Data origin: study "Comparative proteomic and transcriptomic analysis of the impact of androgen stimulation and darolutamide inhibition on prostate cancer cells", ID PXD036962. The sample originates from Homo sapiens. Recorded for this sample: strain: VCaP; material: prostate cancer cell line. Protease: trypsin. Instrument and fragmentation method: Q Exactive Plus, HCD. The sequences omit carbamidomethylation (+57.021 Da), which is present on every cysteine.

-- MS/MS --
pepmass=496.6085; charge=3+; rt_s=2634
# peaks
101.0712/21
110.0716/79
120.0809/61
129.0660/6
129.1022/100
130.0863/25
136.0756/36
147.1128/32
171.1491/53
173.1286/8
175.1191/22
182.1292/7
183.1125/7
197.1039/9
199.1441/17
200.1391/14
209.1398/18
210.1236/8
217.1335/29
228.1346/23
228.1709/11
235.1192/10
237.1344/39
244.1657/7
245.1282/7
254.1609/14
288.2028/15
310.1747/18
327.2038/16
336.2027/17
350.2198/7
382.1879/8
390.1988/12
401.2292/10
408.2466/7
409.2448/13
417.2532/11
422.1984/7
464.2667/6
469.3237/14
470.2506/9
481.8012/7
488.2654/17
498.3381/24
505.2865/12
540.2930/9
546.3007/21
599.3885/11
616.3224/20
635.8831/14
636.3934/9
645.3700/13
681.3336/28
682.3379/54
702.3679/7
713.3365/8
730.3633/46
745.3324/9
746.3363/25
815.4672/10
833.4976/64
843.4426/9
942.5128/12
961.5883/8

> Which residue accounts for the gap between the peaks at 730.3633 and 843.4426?
gap=113.0793; residue=leucine or isoleucine (L/I); residue mass=113.0841

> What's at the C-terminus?
Lysine, K.

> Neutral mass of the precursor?
1486.804 Da, where the mass equals 3 times (m/z − 1.00728).

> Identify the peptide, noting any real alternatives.
RPFSQNLVHVYK
ID confidence: confident, 99%

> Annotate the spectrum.
129.1022  y1-H2O
110.0716  Imm-H
120.0809  Imm-F
730.3633  b6
237.1344  b2-NH3
136.0756  Imm-Y
147.1128  y1
130.0863  y1-NH3
546.3007  y4
101.0712  Imm-Q
616.3224  b5
310.1747  y2
336.2027  VHV internal
488.2654  b4
254.1609  b2
645.3700  y5
409.2448  y3
942.5128  b8
401.2292  b3
843.4426  b7
540.2930  b9++
470.2506  b4-H2O
713.3365  b6-NH3
702.3679  a6
350.2198  LVH internal
Apparently also in the isolation window: VVQVVKPHTPLIR [z=3] - y1 175.1191, b2 199.1441, y2 288.2028, b3 327.2038, y4 498.3381, y5 599.3885, y7 833.4976, y8 961.5883